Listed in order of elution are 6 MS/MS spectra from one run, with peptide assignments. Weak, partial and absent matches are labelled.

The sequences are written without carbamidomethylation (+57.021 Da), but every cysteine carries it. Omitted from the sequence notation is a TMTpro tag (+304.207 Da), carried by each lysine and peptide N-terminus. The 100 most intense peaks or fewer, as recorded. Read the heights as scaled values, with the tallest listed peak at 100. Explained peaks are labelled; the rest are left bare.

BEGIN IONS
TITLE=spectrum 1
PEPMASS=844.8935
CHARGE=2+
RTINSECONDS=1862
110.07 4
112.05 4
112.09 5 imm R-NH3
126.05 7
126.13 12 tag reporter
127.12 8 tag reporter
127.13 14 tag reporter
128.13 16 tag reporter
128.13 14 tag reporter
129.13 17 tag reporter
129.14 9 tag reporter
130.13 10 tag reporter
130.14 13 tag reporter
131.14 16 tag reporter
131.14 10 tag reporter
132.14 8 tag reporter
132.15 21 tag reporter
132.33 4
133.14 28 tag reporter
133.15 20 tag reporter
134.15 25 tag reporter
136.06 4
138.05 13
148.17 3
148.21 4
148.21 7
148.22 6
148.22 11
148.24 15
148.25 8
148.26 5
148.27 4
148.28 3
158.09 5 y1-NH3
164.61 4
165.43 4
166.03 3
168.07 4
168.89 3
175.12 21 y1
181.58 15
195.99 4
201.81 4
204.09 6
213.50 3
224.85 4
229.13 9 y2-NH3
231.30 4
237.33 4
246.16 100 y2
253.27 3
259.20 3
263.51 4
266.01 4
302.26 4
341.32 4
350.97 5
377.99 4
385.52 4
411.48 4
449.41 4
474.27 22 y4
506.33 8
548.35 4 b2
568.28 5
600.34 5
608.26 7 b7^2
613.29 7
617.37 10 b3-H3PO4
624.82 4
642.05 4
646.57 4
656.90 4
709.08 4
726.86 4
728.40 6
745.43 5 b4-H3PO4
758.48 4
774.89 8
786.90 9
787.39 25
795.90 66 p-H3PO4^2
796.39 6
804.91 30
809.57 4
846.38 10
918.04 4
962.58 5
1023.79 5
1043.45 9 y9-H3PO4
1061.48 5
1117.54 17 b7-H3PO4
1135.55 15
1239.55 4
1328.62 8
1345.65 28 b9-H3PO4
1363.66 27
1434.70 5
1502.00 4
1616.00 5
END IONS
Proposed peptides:
* SRS[Phospho]QPCDLDAR	0.85
* S[Phospho]RSQPCDLDAR	0.15
Same sequence; the site is what is uncertain.
Modified residues: phosphorylation on S3
Precursor mass error: +3.0 ppm
Intensity explained: 55%

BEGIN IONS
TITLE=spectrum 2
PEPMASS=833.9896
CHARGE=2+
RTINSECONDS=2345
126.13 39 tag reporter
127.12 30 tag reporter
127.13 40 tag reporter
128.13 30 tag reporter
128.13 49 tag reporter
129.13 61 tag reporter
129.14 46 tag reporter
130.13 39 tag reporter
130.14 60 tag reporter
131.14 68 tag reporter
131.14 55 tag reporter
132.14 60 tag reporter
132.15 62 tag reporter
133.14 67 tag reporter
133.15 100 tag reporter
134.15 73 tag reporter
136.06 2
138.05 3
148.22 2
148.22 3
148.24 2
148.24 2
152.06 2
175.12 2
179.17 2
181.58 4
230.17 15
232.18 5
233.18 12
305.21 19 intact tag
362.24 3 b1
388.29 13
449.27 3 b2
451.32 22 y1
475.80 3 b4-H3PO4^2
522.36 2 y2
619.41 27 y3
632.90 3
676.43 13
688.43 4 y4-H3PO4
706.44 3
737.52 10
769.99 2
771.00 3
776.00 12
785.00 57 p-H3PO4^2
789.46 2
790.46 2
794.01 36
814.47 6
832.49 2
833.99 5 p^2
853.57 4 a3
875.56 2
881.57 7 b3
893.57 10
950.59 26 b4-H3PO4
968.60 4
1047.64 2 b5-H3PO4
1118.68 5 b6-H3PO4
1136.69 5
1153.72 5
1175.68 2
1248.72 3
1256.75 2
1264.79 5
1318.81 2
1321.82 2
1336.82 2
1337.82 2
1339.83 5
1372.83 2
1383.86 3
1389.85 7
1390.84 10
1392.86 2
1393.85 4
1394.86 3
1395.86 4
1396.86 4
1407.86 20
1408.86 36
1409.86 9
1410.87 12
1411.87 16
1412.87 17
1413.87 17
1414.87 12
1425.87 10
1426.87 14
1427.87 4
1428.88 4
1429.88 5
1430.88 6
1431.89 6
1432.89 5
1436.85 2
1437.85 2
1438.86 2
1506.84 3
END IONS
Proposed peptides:
* GSKS[Phospho]PAK	0.99
Modified residues: phosphorylation on S4
Precursor mass error: +0.6 ppm
Intensity explained: 70%

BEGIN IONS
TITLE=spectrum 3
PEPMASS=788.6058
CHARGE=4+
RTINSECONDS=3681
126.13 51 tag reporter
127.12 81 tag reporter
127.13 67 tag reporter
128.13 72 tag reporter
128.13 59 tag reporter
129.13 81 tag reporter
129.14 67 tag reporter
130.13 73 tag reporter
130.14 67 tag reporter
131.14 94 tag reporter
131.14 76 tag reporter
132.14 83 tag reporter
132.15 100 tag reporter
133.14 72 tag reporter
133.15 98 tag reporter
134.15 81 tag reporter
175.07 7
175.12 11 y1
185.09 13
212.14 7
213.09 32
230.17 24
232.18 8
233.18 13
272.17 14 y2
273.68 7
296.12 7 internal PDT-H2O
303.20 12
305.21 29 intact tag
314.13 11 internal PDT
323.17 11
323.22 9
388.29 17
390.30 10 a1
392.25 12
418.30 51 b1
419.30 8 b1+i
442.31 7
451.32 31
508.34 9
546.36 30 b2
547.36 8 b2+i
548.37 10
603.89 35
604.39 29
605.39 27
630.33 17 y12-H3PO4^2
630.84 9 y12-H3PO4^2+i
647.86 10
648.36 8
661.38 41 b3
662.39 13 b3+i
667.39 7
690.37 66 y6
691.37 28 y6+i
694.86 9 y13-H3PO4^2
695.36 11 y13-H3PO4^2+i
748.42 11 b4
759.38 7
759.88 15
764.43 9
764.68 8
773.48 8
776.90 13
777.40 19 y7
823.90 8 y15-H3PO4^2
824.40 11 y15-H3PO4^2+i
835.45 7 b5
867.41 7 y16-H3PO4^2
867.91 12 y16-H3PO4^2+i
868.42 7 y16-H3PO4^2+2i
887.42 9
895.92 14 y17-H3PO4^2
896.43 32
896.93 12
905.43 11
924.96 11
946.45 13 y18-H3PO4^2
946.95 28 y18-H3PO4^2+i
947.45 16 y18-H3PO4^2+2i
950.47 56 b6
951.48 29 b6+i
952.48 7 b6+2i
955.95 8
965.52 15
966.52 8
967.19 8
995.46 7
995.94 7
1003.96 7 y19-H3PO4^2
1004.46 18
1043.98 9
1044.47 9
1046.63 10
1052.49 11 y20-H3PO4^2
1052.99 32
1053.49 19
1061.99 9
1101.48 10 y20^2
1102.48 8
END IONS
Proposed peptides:
* LQDSSDPDTGSEEEGSS[Phospho]RLSPPHSPR	0.45
* LQDSSDPDTGSEEEGS[Phospho]SRLSPPHSPR	0.40
* LQDSSDPDTGSEEEGSSRLS[Phospho]PPHSPR	0.10
Same sequence; the site is what is uncertain.

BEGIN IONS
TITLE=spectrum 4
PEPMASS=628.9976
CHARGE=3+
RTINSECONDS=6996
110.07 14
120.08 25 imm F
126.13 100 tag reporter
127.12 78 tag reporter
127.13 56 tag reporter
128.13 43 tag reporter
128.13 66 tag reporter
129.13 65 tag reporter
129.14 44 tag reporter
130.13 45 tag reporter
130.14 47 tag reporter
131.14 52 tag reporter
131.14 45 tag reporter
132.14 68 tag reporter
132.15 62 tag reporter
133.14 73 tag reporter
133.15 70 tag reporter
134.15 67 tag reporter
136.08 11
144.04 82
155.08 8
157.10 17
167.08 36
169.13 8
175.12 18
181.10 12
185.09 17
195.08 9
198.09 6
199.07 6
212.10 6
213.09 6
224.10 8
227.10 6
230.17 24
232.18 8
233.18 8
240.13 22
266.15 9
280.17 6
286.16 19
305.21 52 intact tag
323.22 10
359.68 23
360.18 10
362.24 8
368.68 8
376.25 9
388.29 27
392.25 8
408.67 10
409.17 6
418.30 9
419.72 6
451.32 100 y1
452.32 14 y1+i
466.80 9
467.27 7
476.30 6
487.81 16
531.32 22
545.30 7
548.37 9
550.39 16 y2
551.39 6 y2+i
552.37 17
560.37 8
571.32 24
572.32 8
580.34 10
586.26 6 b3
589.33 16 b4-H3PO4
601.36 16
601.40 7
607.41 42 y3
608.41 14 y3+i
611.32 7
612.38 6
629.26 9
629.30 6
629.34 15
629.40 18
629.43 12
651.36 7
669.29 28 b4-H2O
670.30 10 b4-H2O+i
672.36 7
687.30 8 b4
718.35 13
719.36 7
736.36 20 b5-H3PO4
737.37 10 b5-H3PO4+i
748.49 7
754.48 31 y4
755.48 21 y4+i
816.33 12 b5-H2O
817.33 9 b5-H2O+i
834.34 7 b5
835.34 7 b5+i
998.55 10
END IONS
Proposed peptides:
* S[Phospho]GGTM[Oxidation]PSIFGVK	0.95
Modified residues: phosphorylation on S1 and oxidation on M5
Precursor mass error: -0.2 ppm
Intensity explained: 64%

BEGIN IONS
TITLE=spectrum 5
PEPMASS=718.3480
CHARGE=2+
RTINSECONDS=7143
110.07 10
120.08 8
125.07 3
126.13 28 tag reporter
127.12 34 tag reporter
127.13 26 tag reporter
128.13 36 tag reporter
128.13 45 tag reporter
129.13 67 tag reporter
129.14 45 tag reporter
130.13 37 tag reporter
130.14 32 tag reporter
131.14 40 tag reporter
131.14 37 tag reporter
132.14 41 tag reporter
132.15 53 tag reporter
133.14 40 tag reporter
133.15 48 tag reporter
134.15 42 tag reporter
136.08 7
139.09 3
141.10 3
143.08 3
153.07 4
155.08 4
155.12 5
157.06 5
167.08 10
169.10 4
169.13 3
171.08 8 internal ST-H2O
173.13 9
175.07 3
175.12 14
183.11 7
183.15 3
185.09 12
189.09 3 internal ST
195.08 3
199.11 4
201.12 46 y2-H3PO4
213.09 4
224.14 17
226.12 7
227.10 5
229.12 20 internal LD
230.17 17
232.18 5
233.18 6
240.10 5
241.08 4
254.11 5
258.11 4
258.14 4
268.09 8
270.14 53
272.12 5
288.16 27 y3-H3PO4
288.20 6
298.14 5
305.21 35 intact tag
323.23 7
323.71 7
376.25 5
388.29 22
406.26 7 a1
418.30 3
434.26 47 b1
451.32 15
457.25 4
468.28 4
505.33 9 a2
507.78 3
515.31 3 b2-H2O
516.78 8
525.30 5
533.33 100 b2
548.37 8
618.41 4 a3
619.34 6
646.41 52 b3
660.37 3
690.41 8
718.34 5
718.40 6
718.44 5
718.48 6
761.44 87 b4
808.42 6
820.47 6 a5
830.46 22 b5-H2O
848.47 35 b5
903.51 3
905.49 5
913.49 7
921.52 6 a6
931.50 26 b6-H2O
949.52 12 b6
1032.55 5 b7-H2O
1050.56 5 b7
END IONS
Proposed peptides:
* EVLDSTTSS[Phospho]L	0.80
* EVLDSTTS[Phospho]SL	0.15
Same sequence; the site is what is uncertain.

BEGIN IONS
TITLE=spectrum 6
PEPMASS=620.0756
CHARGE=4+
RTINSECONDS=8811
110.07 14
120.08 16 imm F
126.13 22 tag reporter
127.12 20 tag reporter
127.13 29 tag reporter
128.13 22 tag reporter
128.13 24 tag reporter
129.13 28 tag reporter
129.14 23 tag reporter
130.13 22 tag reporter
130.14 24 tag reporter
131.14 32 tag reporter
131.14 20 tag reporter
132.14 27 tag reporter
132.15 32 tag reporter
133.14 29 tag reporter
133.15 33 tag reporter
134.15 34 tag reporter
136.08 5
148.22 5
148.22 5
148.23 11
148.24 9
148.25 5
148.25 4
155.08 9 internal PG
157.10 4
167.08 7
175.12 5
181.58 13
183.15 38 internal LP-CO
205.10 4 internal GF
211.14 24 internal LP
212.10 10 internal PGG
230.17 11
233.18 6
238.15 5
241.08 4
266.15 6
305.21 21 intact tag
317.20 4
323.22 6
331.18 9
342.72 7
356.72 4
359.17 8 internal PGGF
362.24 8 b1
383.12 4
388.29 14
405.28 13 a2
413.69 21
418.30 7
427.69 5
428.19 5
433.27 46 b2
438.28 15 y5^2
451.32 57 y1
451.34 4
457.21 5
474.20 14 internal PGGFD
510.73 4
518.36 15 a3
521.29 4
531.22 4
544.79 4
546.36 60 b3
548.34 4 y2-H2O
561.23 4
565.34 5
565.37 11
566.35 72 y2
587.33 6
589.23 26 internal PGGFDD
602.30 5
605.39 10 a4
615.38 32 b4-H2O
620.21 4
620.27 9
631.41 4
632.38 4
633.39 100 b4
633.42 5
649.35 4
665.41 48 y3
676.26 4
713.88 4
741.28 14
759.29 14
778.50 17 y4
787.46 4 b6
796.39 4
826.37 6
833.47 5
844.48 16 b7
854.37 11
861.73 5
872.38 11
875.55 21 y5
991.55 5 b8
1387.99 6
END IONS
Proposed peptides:
* GALSPGGFDDS[Phospho]TLPLVDK	0.65
* GALSPGGFDDST[Phospho]LPLVDK	0.30
Same sequence; the site is what is uncertain.

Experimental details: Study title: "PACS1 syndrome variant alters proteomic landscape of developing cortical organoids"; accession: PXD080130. Organism: Homo sapiens. The sample: material: cortical organoids. The proteins had been digested by trypsin. For these measurements the instrument was Orbitrap Fusion Lumos and fragmentation was done by HCD.